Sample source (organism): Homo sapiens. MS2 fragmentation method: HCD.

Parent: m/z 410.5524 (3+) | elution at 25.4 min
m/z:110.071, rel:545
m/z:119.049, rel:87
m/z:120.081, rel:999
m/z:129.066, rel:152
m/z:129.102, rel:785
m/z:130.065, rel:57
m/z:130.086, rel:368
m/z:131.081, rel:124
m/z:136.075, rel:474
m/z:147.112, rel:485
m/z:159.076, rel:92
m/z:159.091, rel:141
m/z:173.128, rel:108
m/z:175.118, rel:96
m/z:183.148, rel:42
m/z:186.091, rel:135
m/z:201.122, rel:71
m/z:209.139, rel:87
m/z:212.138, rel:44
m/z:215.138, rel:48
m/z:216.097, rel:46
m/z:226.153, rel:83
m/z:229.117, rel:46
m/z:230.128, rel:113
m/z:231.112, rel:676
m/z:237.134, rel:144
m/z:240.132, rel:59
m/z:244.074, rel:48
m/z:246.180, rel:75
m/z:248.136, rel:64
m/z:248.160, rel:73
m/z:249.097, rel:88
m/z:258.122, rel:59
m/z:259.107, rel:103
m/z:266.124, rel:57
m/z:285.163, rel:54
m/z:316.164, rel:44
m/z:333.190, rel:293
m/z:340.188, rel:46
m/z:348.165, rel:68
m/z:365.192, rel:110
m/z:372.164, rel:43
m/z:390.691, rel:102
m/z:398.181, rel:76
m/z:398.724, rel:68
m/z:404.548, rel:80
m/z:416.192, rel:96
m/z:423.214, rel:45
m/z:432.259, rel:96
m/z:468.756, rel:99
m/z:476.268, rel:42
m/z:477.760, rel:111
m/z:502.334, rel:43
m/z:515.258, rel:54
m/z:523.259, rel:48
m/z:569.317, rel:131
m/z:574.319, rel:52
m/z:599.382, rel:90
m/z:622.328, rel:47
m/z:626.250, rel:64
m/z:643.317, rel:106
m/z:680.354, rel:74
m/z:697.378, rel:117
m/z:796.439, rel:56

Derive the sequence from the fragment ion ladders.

The neutral mass of the precursor (m/z 410.5524, 3+) is 1228.635 Da.

From the C-terminus, the y series, with water plus one proton (19.018) as its origin:
y1 147.112: +128.094 = K
y2 333.190: +186.078 = W
y3 432.259: +99.069 = V
y4 569.317: +137.058 = H
y5 697.378: +128.061 = Q
y6 796.439: +99.061 = V
From the last y ion to the whole peptide (MH+): 433.20 = an unassigned stretch

Reading, N- to C-terminus: [433.20 Da]VQHVWK (unresolved stretches are given as masses).

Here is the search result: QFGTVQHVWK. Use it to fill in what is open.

QFGT weighs 433.196, for the gap of 433.20.
Its calculated mass is 1228.635 Da, and the precursor gives 1228.635.

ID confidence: almost certain, 99%
Annotated peaks: y1+ (147.112), y2+ (333.190), y3+ (432.259), y4+ (569.317), y4++ (285.163), y5+ (697.378), y6+ (796.439), y6++ (398.724), y8++ (477.760), y1-H2O+ (129.102), y1-NH3+ (130.086), y2-NH3+ (316.164), y5-NH3+ (680.354), y8-H2O++ (468.756), b2-H2O+ (258.122), b2-NH3+ (259.107), b4-H2O+ (416.192), b5-H2O+ (515.258), b6-H2O+ (643.317), b7-H2O++ (390.691), a2+ (248.136), precursor-H2O+++ (404.548), internal GT-CO (131.081), internal GT (159.076), internal TV-CO (173.128), internal TV (201.122), internal HV-CO (209.139), internal HV (237.134), internal QH (266.124), internal VQH (365.192), internal HVW (423.214), H immonium (110.071), F immonium (120.081), W immonium (159.091)